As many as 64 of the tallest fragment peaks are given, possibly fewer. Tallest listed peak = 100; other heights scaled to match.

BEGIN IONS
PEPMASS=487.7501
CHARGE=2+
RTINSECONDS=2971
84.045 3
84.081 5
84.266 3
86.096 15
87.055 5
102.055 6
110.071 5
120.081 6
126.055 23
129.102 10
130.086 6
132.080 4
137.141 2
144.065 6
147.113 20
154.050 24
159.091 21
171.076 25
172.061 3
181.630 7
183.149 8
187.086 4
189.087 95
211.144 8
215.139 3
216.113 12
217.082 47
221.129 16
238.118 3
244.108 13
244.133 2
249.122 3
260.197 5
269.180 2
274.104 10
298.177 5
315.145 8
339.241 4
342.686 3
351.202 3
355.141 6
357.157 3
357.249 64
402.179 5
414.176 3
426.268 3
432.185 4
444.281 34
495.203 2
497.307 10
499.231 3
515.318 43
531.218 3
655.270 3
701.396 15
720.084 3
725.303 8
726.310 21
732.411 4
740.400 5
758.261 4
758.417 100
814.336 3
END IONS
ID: SEGWASPLK
Match confidence: 99%
Modifications: none; Calculated monoisotopic mass: 973.4869 Da; Bonds covered: 7 of 8; Precursor neutral mass: 973.486 Da; Cleavage: one end was not made by the enzyme; Order not shown by the fragments: S1-E2
Fragment annotation:
mz,ion
147.113,y1
260.197,y2
357.249,y3
444.281,y4
515.318,y5
701.396,y6
351.202,y6++
758.417,y7
217.082,b2
274.104,b3
531.218,b5
129.102,y1-H2O
130.086,y1-NH3
339.241,y3-H2O
426.268,y4-H2O
497.307,y5-H2O
342.686,y6-NH3++
189.087,a2
183.149,internal PL-CO
211.144,internal PL
216.113,internal GW-CO
244.108,internal GW
298.177,internal SPL
315.145,internal GWA
402.179,internal GWAS
84.045,immonium E-H2O
84.081,immonium K-NH3
86.096,immonium L/I
102.055,immonium E
159.091,immonium W

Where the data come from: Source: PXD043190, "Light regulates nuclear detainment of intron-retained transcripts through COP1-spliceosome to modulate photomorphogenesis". The sample was prepared from Arabidopsis thaliana. Protease for the digest: trypsin. Precursors were fragmented using HCD; instrument: Orbitrap Fusion.